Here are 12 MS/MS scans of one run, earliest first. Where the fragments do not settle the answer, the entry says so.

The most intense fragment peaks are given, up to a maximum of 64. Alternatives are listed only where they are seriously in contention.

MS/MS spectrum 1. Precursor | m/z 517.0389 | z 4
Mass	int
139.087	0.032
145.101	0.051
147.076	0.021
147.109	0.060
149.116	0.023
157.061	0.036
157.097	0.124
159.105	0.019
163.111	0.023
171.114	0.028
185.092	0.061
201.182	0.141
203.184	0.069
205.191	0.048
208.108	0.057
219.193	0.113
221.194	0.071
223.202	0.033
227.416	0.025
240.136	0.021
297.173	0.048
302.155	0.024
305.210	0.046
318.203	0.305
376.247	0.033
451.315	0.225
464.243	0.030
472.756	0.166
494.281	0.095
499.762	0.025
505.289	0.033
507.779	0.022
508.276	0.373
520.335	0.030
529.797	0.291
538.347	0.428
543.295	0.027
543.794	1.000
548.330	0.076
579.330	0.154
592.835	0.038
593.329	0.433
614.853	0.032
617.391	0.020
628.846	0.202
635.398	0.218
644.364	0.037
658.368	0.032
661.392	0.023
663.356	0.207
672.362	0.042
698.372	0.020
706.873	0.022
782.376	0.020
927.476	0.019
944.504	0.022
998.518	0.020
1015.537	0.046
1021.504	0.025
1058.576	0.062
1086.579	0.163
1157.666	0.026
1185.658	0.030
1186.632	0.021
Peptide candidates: {"[iTRAQ8plex]-AERPGEAAVASSPSK[iTRAQ8plex]": "99%"}
Fragment ions:
  451.32 y1 +K[iTRAQ8plex]
  538.35 y2 +S
  635.40 y3 +P
  318.20 y3^2
  376.25 b1 +[iTRAQ8plex]-A
  505.29 b2 +E
  661.39 b3 +R
  944.50 b6 +PGE
  472.76 b6^2
  1015.54 b7 +A
  508.28 b7^2
  1086.58 b8 +A
  543.79 b8^2
  1185.66 b9 +V
  593.33 b9^2
  628.85 b10^2 +A
  672.36 b11^2 +S
  520.34 y2-18
  617.39 y3-18
  644.36 b3-17
  927.48 b6-17
  464.24 b6-17^2
  998.52 b7-17
  499.76 b7-17^2
  663.36 b11-18^2
  706.87 b12-18^2
  1058.58 a8
  157.10 internal-SP-28
  185.09 internal-SP
  305.21 whole tag

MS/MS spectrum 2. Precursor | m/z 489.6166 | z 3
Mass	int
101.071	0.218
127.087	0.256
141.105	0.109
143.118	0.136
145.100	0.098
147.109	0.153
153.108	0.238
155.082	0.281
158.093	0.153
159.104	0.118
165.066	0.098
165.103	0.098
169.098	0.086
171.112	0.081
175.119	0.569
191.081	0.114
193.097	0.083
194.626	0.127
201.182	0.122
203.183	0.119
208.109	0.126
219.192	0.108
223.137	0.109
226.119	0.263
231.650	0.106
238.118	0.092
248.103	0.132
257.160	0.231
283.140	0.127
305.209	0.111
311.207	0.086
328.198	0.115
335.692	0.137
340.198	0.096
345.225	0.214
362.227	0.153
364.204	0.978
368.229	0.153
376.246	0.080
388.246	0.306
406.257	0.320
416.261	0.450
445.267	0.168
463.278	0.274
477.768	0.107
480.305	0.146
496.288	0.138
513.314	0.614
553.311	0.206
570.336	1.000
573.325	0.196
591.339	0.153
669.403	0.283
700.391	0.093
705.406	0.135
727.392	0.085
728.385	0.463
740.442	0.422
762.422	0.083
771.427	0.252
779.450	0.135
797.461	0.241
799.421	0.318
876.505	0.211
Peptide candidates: none found

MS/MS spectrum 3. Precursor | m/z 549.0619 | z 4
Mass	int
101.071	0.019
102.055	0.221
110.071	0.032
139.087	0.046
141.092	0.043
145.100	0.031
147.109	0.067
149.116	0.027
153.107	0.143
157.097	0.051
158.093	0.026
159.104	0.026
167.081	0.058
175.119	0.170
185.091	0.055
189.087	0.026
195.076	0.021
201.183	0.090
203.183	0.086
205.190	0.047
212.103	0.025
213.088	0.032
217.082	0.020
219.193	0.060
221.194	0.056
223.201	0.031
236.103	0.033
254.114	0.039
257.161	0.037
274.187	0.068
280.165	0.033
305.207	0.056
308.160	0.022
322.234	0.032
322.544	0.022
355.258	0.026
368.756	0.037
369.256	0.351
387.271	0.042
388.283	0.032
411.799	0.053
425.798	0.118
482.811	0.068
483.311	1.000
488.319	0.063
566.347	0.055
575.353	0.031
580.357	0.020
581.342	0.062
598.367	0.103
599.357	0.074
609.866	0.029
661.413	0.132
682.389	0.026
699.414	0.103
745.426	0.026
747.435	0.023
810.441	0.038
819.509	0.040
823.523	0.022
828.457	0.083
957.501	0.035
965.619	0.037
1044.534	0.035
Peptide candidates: {"[iTRAQ8plex]-K[iTRAQ8plex]LDPSSEETQT[Dehydrated]LVR": "40%", "[iTRAQ8plex]-K[iTRAQ8plex]LDPSSEET[Dehydrated]QTLVR": "25%", "anything else": "35%"}
Fragment ions, taking the likeliest candidate:
  175.12 y1 +R
  274.19 y2 +V
  387.27 y3 +L
  598.37 y5 +QT[Dehydrated]
  699.41 y6 +T
  828.46 y7 +E
  957.50 y8 +E
  1044.53 y9 +S
  369.26 b1^2 +[iTRAQ8plex]-K[iTRAQ8plex]
  425.80 b2^2 +L
  965.62 b3 +D
  483.31 b3^2
  575.35 b5^2 +PS
  158.09 y1-17
  257.16 y2-17
  580.36 y5-18
  581.34 y5-17
  682.39 y6-17
  810.44 y7-18
  566.35 b5-18^2
  609.87 b6-18^2
  157.10 internal-PS-28
  167.08 internal-PS-18
  185.09 internal-PS
  189.09 internal-SE-28
  212.10 internal-QT[Dehydrated]
  213.09 internal-DP
  217.08 internal-SE
  101.07 Q immonium
  102.06 E immonium

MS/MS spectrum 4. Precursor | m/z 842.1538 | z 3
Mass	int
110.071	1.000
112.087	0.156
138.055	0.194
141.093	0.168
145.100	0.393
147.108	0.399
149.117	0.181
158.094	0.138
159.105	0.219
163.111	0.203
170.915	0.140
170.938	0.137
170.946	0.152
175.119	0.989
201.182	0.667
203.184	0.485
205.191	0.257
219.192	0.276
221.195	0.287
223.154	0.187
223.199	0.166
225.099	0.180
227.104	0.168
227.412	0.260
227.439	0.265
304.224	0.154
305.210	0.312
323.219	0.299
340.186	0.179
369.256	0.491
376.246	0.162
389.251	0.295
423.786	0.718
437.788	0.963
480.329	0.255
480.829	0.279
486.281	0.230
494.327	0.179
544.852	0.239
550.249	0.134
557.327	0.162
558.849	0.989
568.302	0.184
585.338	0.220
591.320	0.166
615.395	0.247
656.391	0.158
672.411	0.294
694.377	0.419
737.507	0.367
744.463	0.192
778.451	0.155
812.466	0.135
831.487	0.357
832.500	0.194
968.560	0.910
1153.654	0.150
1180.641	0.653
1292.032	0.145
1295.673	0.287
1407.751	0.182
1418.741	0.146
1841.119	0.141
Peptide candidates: {"[iTRAQ8plex]-K[iTRAQ8plex]HLEINPDHSIIETLR via the M+1 peak": "99%"}
Fragment ions:
  175.12 y1 +R
  389.25 y3 +TL
  744.46 y6 +IIE
  831.49 y7 +S
  968.56 y8 +H
  1180.64 y10 +PD
  1407.75 y12 +IN
  737.51 b1 +[iTRAQ8plex]-K[iTRAQ8plex]
  369.26 b1^2
  437.79 b2^2 +H
  494.33 b3^2 +L
  558.85 b4^2 +E
  615.40 b5^2 +I
  672.41 b6^2 +N
  778.45 b8^2 +PD
  158.09 y1-17
  110.07 H immonium
  112.09 R-17 immonium
  305.21 whole tag

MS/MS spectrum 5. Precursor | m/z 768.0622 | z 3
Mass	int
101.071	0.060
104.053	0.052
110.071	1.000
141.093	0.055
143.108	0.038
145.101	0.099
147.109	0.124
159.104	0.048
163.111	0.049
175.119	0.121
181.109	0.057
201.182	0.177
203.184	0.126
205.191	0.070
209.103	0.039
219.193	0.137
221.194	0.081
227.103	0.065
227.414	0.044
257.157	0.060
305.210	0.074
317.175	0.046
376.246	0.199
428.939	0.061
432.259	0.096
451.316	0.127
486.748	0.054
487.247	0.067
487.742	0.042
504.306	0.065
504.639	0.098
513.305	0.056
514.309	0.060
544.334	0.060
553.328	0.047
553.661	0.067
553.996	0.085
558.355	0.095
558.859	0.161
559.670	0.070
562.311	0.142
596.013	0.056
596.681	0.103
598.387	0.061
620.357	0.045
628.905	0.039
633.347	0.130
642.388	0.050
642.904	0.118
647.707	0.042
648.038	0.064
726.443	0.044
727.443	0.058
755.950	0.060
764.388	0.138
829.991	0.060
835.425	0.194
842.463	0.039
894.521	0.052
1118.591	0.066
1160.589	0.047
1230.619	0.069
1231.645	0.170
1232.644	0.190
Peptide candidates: {"[iTRAQ8plex]-AADAMAHVAGFTVAHDVSAR via the M+1 peak": "90%"}
Fragment ions:
  175.12 y1 +R
  432.26 y4 +VSA
  1230.62 y12
  376.25 b1 +[iTRAQ8plex]-A
  562.31 b3 +AD
  633.35 b4 +A
  764.39 b5 +M
  835.43 b6 +A
  486.75 b7^2 +H
  104.05 M immonium
  110.07 H immonium
  305.21 whole tag
  487.25 b7^2 iso1

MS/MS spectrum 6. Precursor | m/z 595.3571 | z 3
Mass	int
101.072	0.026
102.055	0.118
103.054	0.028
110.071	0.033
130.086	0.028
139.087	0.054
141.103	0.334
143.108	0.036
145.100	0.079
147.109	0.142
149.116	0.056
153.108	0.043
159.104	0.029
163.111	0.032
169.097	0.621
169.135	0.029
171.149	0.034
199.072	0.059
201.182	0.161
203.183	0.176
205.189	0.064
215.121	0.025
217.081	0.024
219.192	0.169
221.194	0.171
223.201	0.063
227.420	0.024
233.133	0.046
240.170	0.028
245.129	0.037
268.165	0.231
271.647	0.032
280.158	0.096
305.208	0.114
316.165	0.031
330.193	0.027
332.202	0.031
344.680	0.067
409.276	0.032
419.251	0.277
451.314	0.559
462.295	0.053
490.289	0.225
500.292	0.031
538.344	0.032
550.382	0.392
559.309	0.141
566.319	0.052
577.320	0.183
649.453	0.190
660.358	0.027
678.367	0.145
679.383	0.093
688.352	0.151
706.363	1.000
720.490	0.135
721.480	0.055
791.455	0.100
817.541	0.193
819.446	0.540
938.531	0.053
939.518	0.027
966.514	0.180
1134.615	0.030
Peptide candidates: {"[iTRAQ8plex]-NASELFPAVVK[iTRAQ8plex] via the M+1 peak": "99%"}
Fragment ions:
  451.31 y1 +K[iTRAQ8plex]
  550.38 y2 +V
  649.45 y3 +V
  720.49 y4 +A
  817.54 y5 +P
  409.28 y5^2
  419.25 b1 +[iTRAQ8plex]-N
  490.29 b2 +A
  577.32 b3 +S
  706.36 b4 +E
  819.45 b5 +L
  966.51 b6 +F
  1134.62 b8 +PA
  559.31 b3-18
  688.35 b4-18
  462.30 a2
  678.37 a4
  791.46 a5
  169.10 internal-PA
  199.07 internal-SE-18
  217.08 internal-SE
  245.13 internal-FP
  268.17 internal-PAV
  316.17 internal-FPA
  102.06 E immonium
  305.21 whole tag

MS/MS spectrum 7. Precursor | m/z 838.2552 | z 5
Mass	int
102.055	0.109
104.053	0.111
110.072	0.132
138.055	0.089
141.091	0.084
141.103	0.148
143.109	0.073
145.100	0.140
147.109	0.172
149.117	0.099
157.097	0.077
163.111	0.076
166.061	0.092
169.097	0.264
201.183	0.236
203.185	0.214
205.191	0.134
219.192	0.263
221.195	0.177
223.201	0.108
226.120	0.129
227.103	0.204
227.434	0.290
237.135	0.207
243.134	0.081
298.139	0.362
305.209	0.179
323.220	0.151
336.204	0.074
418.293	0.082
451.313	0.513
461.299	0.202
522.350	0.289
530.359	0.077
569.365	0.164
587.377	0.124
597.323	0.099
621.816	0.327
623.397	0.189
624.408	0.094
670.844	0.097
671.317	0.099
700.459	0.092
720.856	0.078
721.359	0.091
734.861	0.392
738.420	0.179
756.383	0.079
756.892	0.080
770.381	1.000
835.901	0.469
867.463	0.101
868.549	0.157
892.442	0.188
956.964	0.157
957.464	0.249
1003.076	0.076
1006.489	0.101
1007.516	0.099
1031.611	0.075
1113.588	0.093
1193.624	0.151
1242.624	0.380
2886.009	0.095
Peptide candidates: {"[iTRAQ8plex]-VHVSEEGAEPEAMLEVLGPK[iTRAQ8plex]PALPAGTEDTAK[iTRAQ8plex] via the M+2 peak": "90%"}
Fragment ions:
  451.31 y1 +K[iTRAQ8plex]
  522.35 y2 +A
  623.40 y3 +T
  738.42 y4 +D
  867.46 y5 +E
  1193.62 y9
  597.32 y9^2
  1113.59 b8
  1242.62 b9 +E
  621.82 b9^2
  734.86 b11^2 +PE
  770.38 b12^2 +A
  835.90 b13^2 +M
  892.44 b14^2 +L
  956.96 b15^2 +E
  1006.49 b16^2 +V
  1007.52 y7-18
  141.10 internal-PA-28
  169.10 internal-PA
  226.12 internal-PAG
  227.10 internal-EP
  237.14 internal-HV
  243.13 internal-LE
  298.14 internal-AEP
  530.36 internal-PK[iTRAQ8plex]
  587.38 internal-GPK[iTRAQ8plex]
  700.46 internal-LGPK[iTRAQ8plex]
  102.06 E immonium
  104.05 M immonium
  110.07 H immonium
  305.21 whole tag
  957.46 b15^2 iso1

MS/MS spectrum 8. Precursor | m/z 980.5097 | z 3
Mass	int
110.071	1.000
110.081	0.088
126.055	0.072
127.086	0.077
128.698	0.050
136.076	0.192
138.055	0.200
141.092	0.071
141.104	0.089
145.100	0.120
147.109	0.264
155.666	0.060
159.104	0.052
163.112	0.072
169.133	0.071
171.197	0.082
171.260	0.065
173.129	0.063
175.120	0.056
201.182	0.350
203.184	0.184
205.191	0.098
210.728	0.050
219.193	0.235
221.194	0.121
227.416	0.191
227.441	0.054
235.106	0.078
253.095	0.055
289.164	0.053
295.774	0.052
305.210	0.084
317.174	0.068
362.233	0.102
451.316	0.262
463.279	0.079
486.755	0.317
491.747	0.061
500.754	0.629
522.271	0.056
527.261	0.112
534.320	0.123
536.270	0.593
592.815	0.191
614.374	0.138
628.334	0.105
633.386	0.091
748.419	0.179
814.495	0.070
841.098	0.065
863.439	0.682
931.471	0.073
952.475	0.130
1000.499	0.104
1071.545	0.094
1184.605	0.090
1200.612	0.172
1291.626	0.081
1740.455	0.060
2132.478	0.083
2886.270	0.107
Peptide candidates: {"[iTRAQ8plex]-GTAVDDHALASSNTDFAFSLYK[iTRAQ8plex] via the M+1 peak": "95%"}
Fragment ions:
  451.32 y1 +K[iTRAQ8plex]
  614.37 y2 +Y
  814.50 y4 +SL
  362.23 b1 +[iTRAQ8plex]-G
  463.28 b2 +T
  534.32 b3 +A
  633.39 b4 +V
  748.42 b5 +D
  863.44 b6 +D
  1000.50 b7 +H
  500.75 b7^2
  1071.55 b8 +A
  536.27 b8^2
  1184.61 b9 +L
  592.82 b9^2
  628.33 b10^2 +A
  491.75 b7-18^2
  527.26 b8-18^2
  235.11 internal-FS
  110.07 H immonium
  136.08 Y immonium
  305.21 whole tag

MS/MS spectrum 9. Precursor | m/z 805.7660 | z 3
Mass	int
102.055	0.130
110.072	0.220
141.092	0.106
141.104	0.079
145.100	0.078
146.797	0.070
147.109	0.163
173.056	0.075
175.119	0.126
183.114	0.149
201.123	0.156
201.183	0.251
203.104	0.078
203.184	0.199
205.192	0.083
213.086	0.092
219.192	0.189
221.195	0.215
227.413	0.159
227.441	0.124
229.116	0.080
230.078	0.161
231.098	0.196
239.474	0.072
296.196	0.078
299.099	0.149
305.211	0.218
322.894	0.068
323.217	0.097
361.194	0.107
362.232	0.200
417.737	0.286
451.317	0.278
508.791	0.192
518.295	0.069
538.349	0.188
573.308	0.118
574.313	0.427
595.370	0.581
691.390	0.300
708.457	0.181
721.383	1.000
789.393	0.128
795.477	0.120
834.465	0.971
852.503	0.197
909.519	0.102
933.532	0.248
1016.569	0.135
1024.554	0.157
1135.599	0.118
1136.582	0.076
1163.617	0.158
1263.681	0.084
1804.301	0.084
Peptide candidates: {"[iTRAQ8plex]-GPDFLVTEVEN[Deamidated]GGSLGSK[iTRAQ8plex]": "90%"}
Fragment ions:
  451.32 y1 +K[iTRAQ8plex]
  538.35 y2 +S
  595.37 y3 +G
  708.46 y4 +L
  795.48 y5 +S
  852.50 y6 +G
  909.52 y7 +G
  1024.55 y8 +N[Deamidated]
  362.23 b1 +[iTRAQ8plex]-G
  574.31 b3 +PD
  721.38 b4 +F
  834.47 b5 +L
  933.53 b6 +V
  1163.62 b8 +TE
  1135.60 y9-18
  1136.58 y9-17
  1016.57 b7-18
  173.06 internal-N[Deamidated]G
  201.12 internal-VT
  203.10 internal-TE-28
  213.09 internal-PD
  229.12 internal-EV
  230.08 internal-N[Deamidated]GG
  231.10 internal-TE
  102.06 E immonium
  305.21 whole tag

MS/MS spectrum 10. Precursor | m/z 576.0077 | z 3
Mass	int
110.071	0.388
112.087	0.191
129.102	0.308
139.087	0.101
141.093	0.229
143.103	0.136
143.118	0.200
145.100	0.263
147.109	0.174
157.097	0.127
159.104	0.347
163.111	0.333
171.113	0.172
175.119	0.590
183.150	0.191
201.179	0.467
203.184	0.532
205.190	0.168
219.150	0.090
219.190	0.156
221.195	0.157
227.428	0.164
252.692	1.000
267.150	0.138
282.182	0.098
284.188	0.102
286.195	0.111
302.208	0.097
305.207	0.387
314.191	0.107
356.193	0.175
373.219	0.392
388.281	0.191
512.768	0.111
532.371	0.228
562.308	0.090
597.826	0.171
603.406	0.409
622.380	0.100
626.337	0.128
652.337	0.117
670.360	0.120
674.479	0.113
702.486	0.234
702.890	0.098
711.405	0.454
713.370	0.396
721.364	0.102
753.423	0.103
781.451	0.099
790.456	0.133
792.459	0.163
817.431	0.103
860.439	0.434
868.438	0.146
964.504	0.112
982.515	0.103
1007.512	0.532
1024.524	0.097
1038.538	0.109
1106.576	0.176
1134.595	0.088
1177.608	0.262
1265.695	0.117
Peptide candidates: {"K[iTRAQ8plex]VAVFFSNRPTR": "40%", "[iTRAQ8plex]-KVAVFFSNRPTR": "25%", "anything else": "35%"}
Fragment ions, taking the likeliest candidate:
  175.12 y1 +R
  373.22 y3 +PT
  1024.52 y8
  512.77 y8^2
  562.31 y9^2 +V
  597.83 y10^2 +A
  532.37 b2 +K[iTRAQ8plex]V
  603.41 b3 +A
  302.21 b3^2
  702.49 b4 +V
  356.19 y3-17
  626.34 y5-17
  713.37 y6-17
  860.44 y7-17
  1007.51 y8-17
  1106.58 y9-17
  1177.61 y10-17
  112.09 R-17 immonium

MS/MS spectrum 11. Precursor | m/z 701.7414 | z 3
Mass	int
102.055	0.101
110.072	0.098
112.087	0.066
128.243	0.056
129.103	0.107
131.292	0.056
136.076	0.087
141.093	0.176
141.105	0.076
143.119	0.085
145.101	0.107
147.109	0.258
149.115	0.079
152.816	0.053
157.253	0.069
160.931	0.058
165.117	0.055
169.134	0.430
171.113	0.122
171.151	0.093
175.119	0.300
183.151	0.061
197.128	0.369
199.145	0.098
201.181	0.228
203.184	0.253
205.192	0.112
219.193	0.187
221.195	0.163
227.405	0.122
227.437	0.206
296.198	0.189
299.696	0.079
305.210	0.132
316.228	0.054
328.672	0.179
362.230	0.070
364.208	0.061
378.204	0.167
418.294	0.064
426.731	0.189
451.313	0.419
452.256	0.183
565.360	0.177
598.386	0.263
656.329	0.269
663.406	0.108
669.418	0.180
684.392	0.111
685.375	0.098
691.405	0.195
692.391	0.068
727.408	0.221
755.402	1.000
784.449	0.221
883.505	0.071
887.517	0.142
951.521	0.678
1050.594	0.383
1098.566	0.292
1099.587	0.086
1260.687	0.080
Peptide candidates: {"[iTRAQ8plex]-M[Oxidation]FGVPVVVAVN[Deamidated]AFK[iTRAQ8plex]": "90%"}
Fragment ions:
  451.31 y1 +K[iTRAQ8plex]
  598.39 y2 +F
  299.70 y2^2
  669.42 y3 +A
  784.45 y4 +N[Deamidated]
  883.51 y5 +V
  452.26 b1 +[iTRAQ8plex]-M[Oxidation]
  656.33 b3 +FG
  755.40 b4 +V
  951.52 b6 +PV
  1050.59 b7 +V
  691.41 b4-64
  727.41 a4
  305.21 whole tag

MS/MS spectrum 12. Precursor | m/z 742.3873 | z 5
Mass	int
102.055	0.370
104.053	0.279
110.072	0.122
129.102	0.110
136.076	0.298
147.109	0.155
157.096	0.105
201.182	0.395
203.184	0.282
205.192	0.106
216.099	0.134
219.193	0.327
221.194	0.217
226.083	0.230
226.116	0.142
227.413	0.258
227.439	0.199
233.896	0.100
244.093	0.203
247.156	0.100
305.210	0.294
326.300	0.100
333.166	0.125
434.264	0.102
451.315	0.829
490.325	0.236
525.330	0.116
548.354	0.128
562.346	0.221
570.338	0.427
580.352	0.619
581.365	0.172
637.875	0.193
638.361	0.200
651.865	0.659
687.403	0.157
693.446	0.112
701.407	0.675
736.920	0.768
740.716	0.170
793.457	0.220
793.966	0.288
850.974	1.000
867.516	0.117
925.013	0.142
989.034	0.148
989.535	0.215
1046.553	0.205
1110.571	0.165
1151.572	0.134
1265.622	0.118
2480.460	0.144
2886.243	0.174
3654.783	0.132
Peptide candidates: {"[iTRAQ8plex]-EK[iTRAQ8plex]LC[Carbamidomethyl]YVALDFENEMATAASSSSLEK[iTRAQ8plex] via the M+2 peak": "95%"}
Fragment ions:
  451.32 y1 +K[iTRAQ8plex]
  580.35 y2 +E
  693.45 y3 +L
  867.52 y5 +SS
  434.26 b1 +[iTRAQ8plex]-E
  490.33 b3^2 +K[iTRAQ8plex]L
  570.34 b4^2 +C[Carbamidomethyl]
  651.87 b5^2 +Y
  701.41 b6^2 +V
  736.92 b7^2 +A
  793.46 b8^2 +L
  850.97 b9^2 +D
  989.03 b11^2 +FE
  1110.57 b13^2 +NE
  562.35 y2-18
  216.10 internal-EN-28
  226.08 internal-EN-18
  244.09 internal-EN
  102.06 E immonium
  104.05 M immonium
  136.08 Y immonium
  305.21 whole tag
  793.97 b8^2 iso1
  989.54 b11^2 iso1

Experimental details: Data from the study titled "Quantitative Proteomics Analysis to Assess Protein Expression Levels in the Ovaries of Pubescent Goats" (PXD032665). Organism(s): Capra hircus. Conditions of this sample: strain: Anhui white goat; material: ovary; itraq mix: prepubertal and pubertal ovaries. Protein cleavage by trypsin. Acquisition was done on Q Exactive HF.